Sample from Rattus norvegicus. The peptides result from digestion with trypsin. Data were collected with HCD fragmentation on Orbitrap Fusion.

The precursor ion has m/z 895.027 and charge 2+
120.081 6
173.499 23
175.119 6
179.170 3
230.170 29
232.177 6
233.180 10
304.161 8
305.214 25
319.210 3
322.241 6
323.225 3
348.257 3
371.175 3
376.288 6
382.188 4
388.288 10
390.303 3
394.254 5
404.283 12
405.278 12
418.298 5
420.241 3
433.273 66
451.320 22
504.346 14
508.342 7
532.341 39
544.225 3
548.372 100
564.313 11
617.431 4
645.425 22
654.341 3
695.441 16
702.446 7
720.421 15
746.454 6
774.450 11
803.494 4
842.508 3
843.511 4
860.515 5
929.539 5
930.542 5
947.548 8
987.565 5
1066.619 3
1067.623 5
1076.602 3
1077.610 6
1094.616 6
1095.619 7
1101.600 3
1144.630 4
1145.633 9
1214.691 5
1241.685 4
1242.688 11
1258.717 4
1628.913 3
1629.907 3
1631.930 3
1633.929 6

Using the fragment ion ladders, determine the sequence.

Taking the precursor at m/z 895.027 with its charge of 2+, we get a neutral mass of 1788.039 Da.

From a start of water plus a proton (19.018), the y ions read from the C-terminal end:
y1 451.320: +432.302 = K(+304.21)
y2 548.372: +97.052 = P
y3 695.441: +147.069 = F
y4 842.508: +147.067 = F
y5 929.539: +87.031 = S
y? 1144.630: +215.091 = a gap (could be N + T, or Q + S, in either order)
Gap between the last y ion and the whole peptide (MH+): 644.42 = a gap, left open

Series: b; read from: N-terminus; start: a proton (1.007):
b1 433.273: +432.266 = Q with the terminal +304.21
b2 532.341: +99.068 = V
b3 645.425: +113.084 = L/I
b4 702.446: +57.021 = G
b5 803.494: +101.048 = T
b6 860.515: +57.021 = G
b7 947.548: +87.033 = S
b8 1094.616: +147.068 = F
b9 1241.685: +147.069 = F
MH+ less water exceeds the last b ion by 529.35, corresponding to a gap (could be K(+304.21) + P, in either order)

Peptide: (+304.21)-QVIGTGSFFPK(+304.21) | calculated mass: 1788.043 Da. Caveat: nothing in these steps tells L from I.

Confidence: high, 99%
Peaks accounted for: y1 (451.320), y2 (548.372), y3 (695.441), y4 (842.508), y5 (929.539), y8 (1144.630), b1 (433.273), b2 (532.341), b3 (645.425), b4 (702.446), b5 (803.494), b6 (860.515), b7 (947.548), b8 (1094.616), b9 (1241.685), b8-H2O (1076.602), a1 (405.278), a2 (504.346), a3 (617.431), a8 (1066.619), imm F (120.081), tag ion (305.214), y5 isotope (930.542), b8 isotope (1095.619)